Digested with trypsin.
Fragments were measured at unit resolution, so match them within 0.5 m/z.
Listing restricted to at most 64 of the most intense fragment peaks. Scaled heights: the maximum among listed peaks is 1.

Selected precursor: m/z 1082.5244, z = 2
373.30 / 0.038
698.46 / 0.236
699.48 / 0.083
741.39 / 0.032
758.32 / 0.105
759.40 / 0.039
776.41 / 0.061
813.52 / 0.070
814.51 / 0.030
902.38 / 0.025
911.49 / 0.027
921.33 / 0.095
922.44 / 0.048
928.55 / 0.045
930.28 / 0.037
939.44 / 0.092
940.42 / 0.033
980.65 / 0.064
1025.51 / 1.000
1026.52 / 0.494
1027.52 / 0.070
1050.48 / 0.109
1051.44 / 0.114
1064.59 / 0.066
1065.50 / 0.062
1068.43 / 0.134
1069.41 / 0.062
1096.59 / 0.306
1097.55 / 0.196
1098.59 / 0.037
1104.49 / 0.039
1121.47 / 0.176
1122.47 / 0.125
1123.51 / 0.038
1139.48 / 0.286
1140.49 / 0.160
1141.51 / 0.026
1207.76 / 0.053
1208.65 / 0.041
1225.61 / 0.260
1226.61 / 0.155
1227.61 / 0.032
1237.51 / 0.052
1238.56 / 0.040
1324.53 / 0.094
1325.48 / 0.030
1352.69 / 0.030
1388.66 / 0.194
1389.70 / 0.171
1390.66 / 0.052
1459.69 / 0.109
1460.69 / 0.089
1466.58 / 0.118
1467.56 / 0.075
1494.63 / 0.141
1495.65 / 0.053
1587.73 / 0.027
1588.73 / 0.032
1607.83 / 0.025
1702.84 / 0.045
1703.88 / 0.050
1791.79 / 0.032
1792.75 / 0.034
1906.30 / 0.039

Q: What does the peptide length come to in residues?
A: Length: 20 residues.

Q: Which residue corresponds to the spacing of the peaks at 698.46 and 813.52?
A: Difference 115.06, in line with aspartate (D) (residue mass 115.03).

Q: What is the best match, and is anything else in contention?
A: {"GFTGVDQAYEAPDDPEVLLK": "99%"}

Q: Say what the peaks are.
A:
373.30	y3
698.46	y6
813.52	y7
928.55	y8
1025.51	y9
1096.59	y10
1225.61	y11
1388.66	y12
1459.69	y13
1587.73	y14
1702.84	y15
980.65	y18²⁺
776.41	b8
939.44	b9
1068.43	b10
1139.48	b11
1466.58	b14
1791.79	b17
758.32	b8-H2O
921.33	b9-H2O
1050.48	b10-H2O
1051.44	b10-NH3
1121.47	b11-H2O
699.48	y6 M+1
814.51	y7 M+1
940.42	b9 M+1
1026.52	y9 M+1
1069.41	b10 M+1
1097.55	y10 M+1
1140.49	b11 M+1
1226.61	y11 M+1
1389.70	y12 M+1
1460.69	y13 M+1
1467.56	b14 M+1
1588.73	y14 M+1
1703.88	y15 M+1
1792.75	b17 M+1

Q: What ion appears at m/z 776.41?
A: For m/z 776.41, the assignment is b8: the first 8 residues (GFTGVDQA), charge 1+.

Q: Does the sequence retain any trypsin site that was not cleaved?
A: No missed sites.